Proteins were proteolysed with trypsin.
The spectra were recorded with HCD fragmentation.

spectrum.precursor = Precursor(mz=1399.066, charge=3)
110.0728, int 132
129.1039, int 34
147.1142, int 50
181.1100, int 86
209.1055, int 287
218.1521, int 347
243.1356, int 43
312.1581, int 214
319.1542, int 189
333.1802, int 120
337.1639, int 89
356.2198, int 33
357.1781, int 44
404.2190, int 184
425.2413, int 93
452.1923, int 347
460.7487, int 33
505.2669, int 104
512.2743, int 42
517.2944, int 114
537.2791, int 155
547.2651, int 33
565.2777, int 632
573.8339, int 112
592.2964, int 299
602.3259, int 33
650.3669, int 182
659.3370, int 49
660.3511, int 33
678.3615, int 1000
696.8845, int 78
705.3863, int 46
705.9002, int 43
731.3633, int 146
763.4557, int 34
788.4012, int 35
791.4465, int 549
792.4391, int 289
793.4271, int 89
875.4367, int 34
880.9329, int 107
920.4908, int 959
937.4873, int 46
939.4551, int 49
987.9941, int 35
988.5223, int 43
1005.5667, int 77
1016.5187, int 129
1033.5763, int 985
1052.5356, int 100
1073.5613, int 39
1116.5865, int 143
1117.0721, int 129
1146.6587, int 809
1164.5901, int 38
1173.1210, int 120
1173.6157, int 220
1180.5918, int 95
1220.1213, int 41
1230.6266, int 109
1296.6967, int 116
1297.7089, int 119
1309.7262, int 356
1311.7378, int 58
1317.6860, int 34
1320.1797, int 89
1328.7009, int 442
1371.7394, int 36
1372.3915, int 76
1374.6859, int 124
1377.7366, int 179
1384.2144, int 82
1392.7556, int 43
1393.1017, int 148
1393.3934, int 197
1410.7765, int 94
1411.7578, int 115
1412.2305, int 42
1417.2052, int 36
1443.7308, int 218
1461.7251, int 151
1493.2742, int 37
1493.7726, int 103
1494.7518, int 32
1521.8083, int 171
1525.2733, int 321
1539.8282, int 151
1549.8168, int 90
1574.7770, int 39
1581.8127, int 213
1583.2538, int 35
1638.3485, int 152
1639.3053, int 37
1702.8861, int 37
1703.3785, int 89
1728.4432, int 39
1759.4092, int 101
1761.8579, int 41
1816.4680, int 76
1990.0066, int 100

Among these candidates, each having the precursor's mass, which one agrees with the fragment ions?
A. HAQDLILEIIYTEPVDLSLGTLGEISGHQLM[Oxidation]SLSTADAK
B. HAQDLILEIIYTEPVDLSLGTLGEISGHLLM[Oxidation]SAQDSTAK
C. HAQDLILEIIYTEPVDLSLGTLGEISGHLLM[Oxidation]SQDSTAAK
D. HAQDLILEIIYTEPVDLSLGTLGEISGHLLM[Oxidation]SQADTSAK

A, which is HAQDLILEIIYTEPVDLSLGTLGEISGHQLM[Oxidation]SLSTADAK. Matched b and y ions stand at 43 for A, 36 for B, 37 for C and 37 for D.

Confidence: 99%
Ion assignments: 147.1142 (y1+) | 218.1521 (y2+) | 333.1802 (y3+) | 404.2190 (y4+) | 505.2669 (y5+) | 592.2964 (y6+) | 705.3863 (y7+) | 939.4551 (y9+) | 1052.5356 (y10+) | 1180.5918 (y11+) | 659.3370 (y12++) | 1374.6859 (y13+) | 1461.7251 (y14+) | 731.3633 (y14++) | 1574.7770 (y15+) | 880.9329 (y17++) | 937.4873 (y18++) | 987.9941 (y19++) | 1016.5187 (y20++) | 1116.5865 (y22++) | 1173.1210 (y23++) | 1230.6266 (y24++) | 1328.7009 (y26++) | 1443.7308 (y28++) | 1525.2733 (y29++) | 1581.8127 (y30++) | 1638.3485 (y31++) | 1702.8861 (y32++) | 1759.4092 (y33++) | 209.1055 (b2+) | 337.1639 (b3+) | 452.1923 (b4+) | 565.2777 (b5+) | 678.3615 (b6+) | 791.4465 (b7+) | 920.4908 (b8+) | 460.7487 (b8++) | 1033.5763 (b9+) | 517.2944 (b9++) | 1146.6587 (b10+) | 573.8339 (b10++) | 1309.7262 (b11+) | 1410.7765 (b12+) | 705.9002 (b12++) | 1539.8282 (b13+) | 129.1039 (y1-H2O+) | 1164.5901 (y23-NH3++) | 1296.6967 (y26-CH4SO++) | 1320.1797 (y26-NH3++) | 1384.2144 (y27-H2O++) | 1493.2742 (y29-CH4SO++) | 1549.8168 (y30-CH4SO++) | 319.1542 (b3-H2O+) | 547.2651 (b5-H2O+) | 660.3511 (b6-H2O+) | 1392.7556 (b12-H2O+) | 696.8845 (b12-H2O++) | 1521.8083 (b13-H2O+) | 181.1100 (a2+) | 537.2791 (a5+) | 650.3669 (a6+) | 763.4557 (a7+) | 1377.7366 (parent-CH4SO+++) | 1393.3934 (parent-NH3+++) | 243.1356 (int. LE) | 312.1581 (int. PVD) | 356.2198 (int. ILE) | 357.1781 (int. QDL) | 425.2413 (int. PVDL) | 512.2743 (int. PVDLS) | 110.0728 (Imm-H) | 1173.6157 (y23++ M+1) | 1493.7726 (y29-CH4SO++ M+1) | 1703.3785 (y32++ M+1)